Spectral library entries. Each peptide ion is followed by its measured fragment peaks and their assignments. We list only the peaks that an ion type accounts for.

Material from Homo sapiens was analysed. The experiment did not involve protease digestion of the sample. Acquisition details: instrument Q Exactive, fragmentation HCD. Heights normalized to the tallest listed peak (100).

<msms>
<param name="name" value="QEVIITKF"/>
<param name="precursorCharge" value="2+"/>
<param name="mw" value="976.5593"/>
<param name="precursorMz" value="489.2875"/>
<mass>72.08 74.06 84.04 84.08 86.10 101.07 102.06 120.08 166.09 212.14 215.14 230.11 230.15 240.10 241.08 258.11 294.18 339.17 340.15 357.18 395.23 452.25 453.24 480.28 508.31 565.34 621.40 666.38 720.46</mass>
<ab>50 5 9 14 100 9 8 16 8 5 8 7 26 7 5 10 19 6 10 5 18 20 7 22 22 9 13 6 7</ab>
<ion>"V immonium" "T immonium" "E-H2O immonium" "K-NH3 immonium" "L/I immonium" "a1" "E immonium" "F immonium" "y1" "internal TK-H2O" "internal IT" "a2" "internal TK" "b2-H2O" "b2-NH3" "b2" "y2" "b3-H2O" "b3-NH3" "b3" "y3" "b4-H2O" "b4-NH3" "prec-H2O^2+" "y4" "b5-H2O" "y5" "b6-H2O" "y6"</ion>
</msms>
Estimated confidence: near certain, 99%

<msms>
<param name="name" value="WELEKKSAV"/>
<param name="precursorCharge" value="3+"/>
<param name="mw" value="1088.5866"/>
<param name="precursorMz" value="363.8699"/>
<mass>84.04 84.08 86.10 102.06 118.09 159.09 189.12 358.19 387.74 404.25 443.26 452.26 532.35 661.39</mass>
<ab>11 20 100 18 33 37 6 43 8 8 35 25 9 8</ab>
<ion>"E-H2O immonium" "K-NH3 immonium" "L/I immonium" "E immonium" "y1" "W immonium" "y2" "prec-NH3^3+" "y7^2+" "y4" "y8-H2O^2+" "y8^2+" "y5" "y6"</ion>
</msms>
Estimated confidence: near certain, 99%

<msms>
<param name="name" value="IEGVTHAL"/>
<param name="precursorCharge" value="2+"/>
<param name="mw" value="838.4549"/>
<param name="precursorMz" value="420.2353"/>
<mass>72.08 74.06 84.04 86.10 102.06 110.07 132.10 159.08 187.07 203.14 209.10 215.14 239.11 243.13 300.16 310.15 340.20 395.20 441.25 597.34 708.37 726.38</mass>
<ab>10 1 3 100 4 6 5 2 1 1 1 25 2 13 1 2 7 5 5 18 4 10</ab>
<ion>"V immonium" "T immonium" "E-H2O immonium" "L/I immonium" "E immonium" "H immonium" "y1" "internal EG-CO" "internal EG" "y2" "internal HA" "a2" "internal TH" "b2" "b3" "internal THA" "y3" "internal GVTH" "y4" "y6" "b7" "y7"</ion>
</msms>
Estimated confidence: near certain, 99%

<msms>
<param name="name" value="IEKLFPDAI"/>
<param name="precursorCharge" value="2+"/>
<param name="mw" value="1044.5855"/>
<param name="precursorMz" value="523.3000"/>
<mass>84.04 84.08 86.10 102.06 120.08 132.10 187.07 203.14 213.09 215.14 233.17 243.13 261.16 284.12 371.23 389.25 397.21 415.22 422.23 431.19 466.30 484.31 518.30 544.28 562.29 603.39 631.38 785.46 803.46 843.46 914.50 932.51</mass>
<ab>3 6 100 6 11 37 3 12 8 14 2 13 3 8 3 3 4 18 3 2 4 8 5 2 5 3 12 2 10 6 11 6</ab>
<ion>"E-H2O immonium" "K-NH3 immonium" "L/I immonium" "E immonium" "F immonium" "y1" "internal DA" "y2" "internal PD" "a2" "internal LF-CO" "b2" "internal LF" "internal PDA" "b3" "internal KLF" "y4-H2O" "y4" "b7^2+" "internal FPDA" "b4-H2O" "b4" "internal EKLF" "y5-H2O" "y5" "a5" "b5" "y7-H2O" "y7" "b7" "b8" "y8"</ion>
</msms>
Estimated confidence: near certain, 99%